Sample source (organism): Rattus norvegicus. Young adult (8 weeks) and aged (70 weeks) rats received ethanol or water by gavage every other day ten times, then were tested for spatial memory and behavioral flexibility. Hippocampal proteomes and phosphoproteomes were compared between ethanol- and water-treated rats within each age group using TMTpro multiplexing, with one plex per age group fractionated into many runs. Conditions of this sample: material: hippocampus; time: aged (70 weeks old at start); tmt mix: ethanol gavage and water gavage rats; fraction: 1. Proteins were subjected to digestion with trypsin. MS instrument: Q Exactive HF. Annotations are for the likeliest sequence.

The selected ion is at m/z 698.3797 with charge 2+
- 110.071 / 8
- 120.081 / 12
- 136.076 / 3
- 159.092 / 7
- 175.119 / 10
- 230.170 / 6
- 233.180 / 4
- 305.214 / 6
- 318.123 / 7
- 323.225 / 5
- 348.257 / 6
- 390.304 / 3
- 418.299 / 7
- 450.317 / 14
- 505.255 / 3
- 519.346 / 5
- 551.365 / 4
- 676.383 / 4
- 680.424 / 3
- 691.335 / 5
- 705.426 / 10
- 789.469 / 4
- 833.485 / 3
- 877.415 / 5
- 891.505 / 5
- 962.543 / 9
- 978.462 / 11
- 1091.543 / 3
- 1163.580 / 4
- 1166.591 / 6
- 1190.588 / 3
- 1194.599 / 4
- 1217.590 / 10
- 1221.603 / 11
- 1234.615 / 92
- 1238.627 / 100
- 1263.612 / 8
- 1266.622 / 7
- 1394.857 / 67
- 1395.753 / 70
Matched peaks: 1395.753 = prec; 978.462 = y7; 175.119 = y1; 705.426 = b3; 962.543 = b5; 159.092 = Imm-W; 418.299 = b1; 318.123 = y2-NH3; 305.214 = tag ion; 877.415 = y6; 519.346 = b2; 891.505 = b4; 691.335 = y5; 390.304 = a1; 505.255 = y4
Top candidate: [+304.2071]-LTWWAVC[+57.0215]R
Conf.: near certain, 99%
Modifications: a TMTpro tag on the N-terminus and carbamidomethylation on C7
Chemical formula: C59[13C]7H99N15[15N]2O14S
Theoretical neutral mass: 1394.7454 Da
Mass error: -0.4 ppm
Share of listed intensity explained: 30%
Backbone bonds with an ion: 6 of 7
Precursor neutral mass: 1394.745 Da
Residues the ladder does not order: V6-C7